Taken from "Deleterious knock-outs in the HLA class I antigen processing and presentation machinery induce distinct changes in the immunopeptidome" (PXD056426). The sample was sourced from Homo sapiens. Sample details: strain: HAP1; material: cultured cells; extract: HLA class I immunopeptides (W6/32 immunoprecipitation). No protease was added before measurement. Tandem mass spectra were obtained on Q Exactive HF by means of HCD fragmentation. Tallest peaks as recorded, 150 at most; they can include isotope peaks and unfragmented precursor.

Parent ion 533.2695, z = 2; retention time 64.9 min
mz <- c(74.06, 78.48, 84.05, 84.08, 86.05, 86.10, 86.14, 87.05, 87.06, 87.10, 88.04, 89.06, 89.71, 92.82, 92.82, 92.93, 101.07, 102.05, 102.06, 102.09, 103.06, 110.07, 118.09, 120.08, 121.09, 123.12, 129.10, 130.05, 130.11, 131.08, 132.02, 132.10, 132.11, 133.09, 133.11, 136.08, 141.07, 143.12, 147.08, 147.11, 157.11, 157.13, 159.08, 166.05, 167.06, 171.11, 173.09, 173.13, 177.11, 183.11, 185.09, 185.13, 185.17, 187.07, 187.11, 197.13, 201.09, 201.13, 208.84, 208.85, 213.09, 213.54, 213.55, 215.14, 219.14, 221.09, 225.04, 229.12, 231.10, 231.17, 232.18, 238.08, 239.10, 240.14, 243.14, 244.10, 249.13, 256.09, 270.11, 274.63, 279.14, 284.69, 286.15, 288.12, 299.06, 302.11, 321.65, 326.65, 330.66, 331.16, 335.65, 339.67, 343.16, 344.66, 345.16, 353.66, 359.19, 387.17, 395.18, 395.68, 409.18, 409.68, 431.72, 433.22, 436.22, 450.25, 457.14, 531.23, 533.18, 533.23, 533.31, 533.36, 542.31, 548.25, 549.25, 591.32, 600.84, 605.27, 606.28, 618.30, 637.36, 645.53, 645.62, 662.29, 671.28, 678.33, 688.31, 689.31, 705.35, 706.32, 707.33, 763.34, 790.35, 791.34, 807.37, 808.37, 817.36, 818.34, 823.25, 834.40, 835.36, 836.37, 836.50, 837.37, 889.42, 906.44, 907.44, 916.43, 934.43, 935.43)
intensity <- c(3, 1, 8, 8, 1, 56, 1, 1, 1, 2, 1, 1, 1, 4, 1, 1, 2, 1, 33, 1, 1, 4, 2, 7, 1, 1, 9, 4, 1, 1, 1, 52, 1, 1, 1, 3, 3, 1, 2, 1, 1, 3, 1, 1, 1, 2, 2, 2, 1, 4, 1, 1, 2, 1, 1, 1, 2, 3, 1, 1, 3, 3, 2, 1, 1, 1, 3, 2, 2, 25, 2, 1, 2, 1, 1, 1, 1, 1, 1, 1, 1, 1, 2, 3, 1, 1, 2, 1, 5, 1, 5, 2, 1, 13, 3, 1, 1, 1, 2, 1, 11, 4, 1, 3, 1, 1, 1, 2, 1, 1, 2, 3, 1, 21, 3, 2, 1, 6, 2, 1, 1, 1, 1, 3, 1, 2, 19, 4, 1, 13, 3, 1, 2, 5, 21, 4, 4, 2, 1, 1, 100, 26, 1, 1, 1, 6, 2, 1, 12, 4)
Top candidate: REFDGTEVL (prob. 0.99)
Mods: none | Mass error: +9.9 ppm | Explained intensity: 75% | Bond coverage: 7 of 8 | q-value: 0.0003 | Precursor neutral mass: 1064.524 Da | Residues whose order the peaks leave open: R1-E2
Fragment ions:
b7 835.36
immonium L/I 86.10
y1 132.10
immonium E 102.06
b7 13C 836.37
y2 231.17
b4 548.25
a7 807.37
b6-H2O 688.31
b6-H2O^2+ 344.66
b6 706.32
b8 934.43
b7-H2O^2+ 409.18
immonium E-H2O 84.05
immonium F 120.08
b5 605.27
a8 906.44
a7 13C 808.37
b8 13C 935.43
b7-H2O 817.36
b6-H2O 13C 689.31
b7-H2O^2+ 13C 409.68
immonium T 74.06
b6 13C 707.33
b4 13C 549.25
b3 433.22
internal-EV-CO 201.13
internal-GT-H2O 141.07
internal-TE-H2O 213.09
b6-H2O^2+ 13C 345.16
internal-GTE 288.12
b7-NH3 818.34
internal-EV 229.12
b2 286.15
a8 13C 907.44
a6 678.33
internal-TE 231.10
b5 13C 606.28
b4-NH3 531.23
y2 13C 232.18
b7 13C2 837.37
immonium D 88.04
y1 13C 133.11
internal-GTE-H2O 270.11
immonium E 13C 103.06
internal-GT 159.08
b8-H2O 916.43
b6^2+ 353.66
immonium F 13C 121.09
internal-GT-CO 131.08
b4^2+ 274.63